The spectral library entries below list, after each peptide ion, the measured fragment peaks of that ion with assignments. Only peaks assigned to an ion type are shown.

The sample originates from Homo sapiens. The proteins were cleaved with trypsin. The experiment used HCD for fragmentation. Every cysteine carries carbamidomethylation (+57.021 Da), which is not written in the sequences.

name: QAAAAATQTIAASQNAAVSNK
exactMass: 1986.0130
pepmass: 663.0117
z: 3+
m_z: [1060.542, 348.186, 918.469, 989.503, 796.396, 129.102, 703.373, 396.188, 814.406, 447.259, 147.113, 325.149, 518.291, 101.071, 407.702, 589.324, 484.246, 797.370, 831.425, 254.111]
relInt: [100, 78, 66, 64, 53, 35, 34, 31, 31, 30, 29, 25, 25, 23, 21, 21, 21, 19, 17, 17]
ion: ["y11", "y3", "y9", "y10", "b9-H2O", "y1-H2O", "y7", "b5-NH3", "b9", "y4", "y1", "b4-NH3", "y5", "a1", "y8-NH3^2", "y6", "b6", "b9-NH3", "y8", "b3-NH3"]
Match confidence: 99%

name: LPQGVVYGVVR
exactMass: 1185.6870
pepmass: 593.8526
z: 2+
m_z: [537.309, 848.502, 976.562, 175.120, 136.076, 692.408, 183.150, 101.072, 211.144, 528.798, 430.278, 283.140, 382.208, 158.093, 791.475]
relInt: [100, 81, 59, 55, 42, 36, 25, 24, 18, 18, 14, 11, 11, 10, 10]
ion: ["y10^2", "y8", "y9", "y1", "imm(Y)", "y6", "a2", "imm(Q)", "b2", "y10-NH3^2", "y4", "internal-PQG", "internal-PQGV", "y1-NH3", "y7"]
Match confidence: 99%

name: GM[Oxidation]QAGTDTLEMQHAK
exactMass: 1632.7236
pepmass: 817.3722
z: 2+
m_z: [1230.571, 333.122, 205.066, 1072.513, 1301.595, 614.309, 355.207, 706.330, 101.072, 269.124, 856.433, 147.112]
relInt: [100, 64, 58, 49, 42, 38, 35, 34, 32, 32, 29, 23]
ion: ["y11", "b3", "b2", "y9", "y12", "y5", "y3", "y13-H2O^2", "imm(Q)", "b3-CH4SO", "y7", "y1"]
Match confidence: 99%

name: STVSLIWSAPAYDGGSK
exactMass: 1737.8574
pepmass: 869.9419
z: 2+
m_z: [1138.517, 794.368, 952.437, 865.409, 470.263, 1251.600, 270.144, 488.274, 357.178, 463.214, 348.188, 189.087, 583.344, 1120.496, 375.188, 626.272, 201.125, 447.189, 282.182, 1451.709, 314.209, 129.104, 776.359, 847.402, 300.194, 296.198, 147.113, 159.092, 288.155, 601.358, 460.278, 187.107, 874.462]
relInt: [100, 92, 56, 50, 37, 34, 22, 19, 19, 17, 17, 13, 13, 11, 11, 9, 9, 8, 7, 7, 7, 6, 6, 6, 6, 6, 5, 5, 5, 5, 5, 5, 4]
ion: ["y11", "y8", "y10", "y9", "b5-H2O", "y12", "b3-H2O", "b5", "b4-H2O", "y5", "y4", "b2", "b6-H2O", "y11-H2O", "b4", "y6", "internal-TV", "internal-PAYD", "internal-VSL-H2O", "y14", "internal-SLI", "y1-H2O", "y8-H2O", "y9-H2O", "internal-VSL", "internal-SLI-H2O", "y1", "imm(W)", "b3", "b6", "a5", "internal-VS", "b8"]
Match confidence: 90%